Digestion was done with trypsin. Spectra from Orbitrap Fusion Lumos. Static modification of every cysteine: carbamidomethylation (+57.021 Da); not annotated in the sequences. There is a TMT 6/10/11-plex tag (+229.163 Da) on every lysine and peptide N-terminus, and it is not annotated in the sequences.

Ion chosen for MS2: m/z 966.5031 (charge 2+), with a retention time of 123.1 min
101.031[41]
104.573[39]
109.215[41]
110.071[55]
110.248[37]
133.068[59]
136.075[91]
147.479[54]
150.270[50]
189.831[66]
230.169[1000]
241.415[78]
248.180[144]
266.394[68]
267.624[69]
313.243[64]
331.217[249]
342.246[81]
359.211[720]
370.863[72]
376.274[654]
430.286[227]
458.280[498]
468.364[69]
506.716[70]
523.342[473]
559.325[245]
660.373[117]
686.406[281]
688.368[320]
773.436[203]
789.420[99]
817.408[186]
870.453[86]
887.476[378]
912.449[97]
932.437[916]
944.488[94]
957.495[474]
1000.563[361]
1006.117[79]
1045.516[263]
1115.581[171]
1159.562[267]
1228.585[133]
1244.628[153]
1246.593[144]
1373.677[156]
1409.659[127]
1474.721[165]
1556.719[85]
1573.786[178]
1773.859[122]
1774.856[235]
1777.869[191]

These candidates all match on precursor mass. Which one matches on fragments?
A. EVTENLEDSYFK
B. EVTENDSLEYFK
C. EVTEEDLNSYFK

C fits best. Matched ions (b and y): 16 for A, 14 for B and 22 for C.

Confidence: 0.99
Ions assigned:
immonium Y 136.075
tag ion 230.169
a(1) 331.217
b(1) 359.211
y(1) 376.274
a(2) 430.286
b(2) 458.280
y(2) 523.342
b(3) 559.325
a(4) 660.373
y(3) 686.406
b(4) 688.368
y(4) 773.436
a(5) 789.420
b(5) 817.408
y(5)-NH3 870.453
y(5) 887.476
b(6) 932.437
prec-H2O²⁺ 957.495
y(6) 1000.563
b(7) 1045.516
y(7) 1115.581
b(8) 1159.562
b(9)-H2O 1228.585
y(8) 1244.628
b(9) 1246.593
y(9) 1373.677
b(10) 1409.659
y(10) 1474.721
b(11) 1556.719
y(11) 1573.786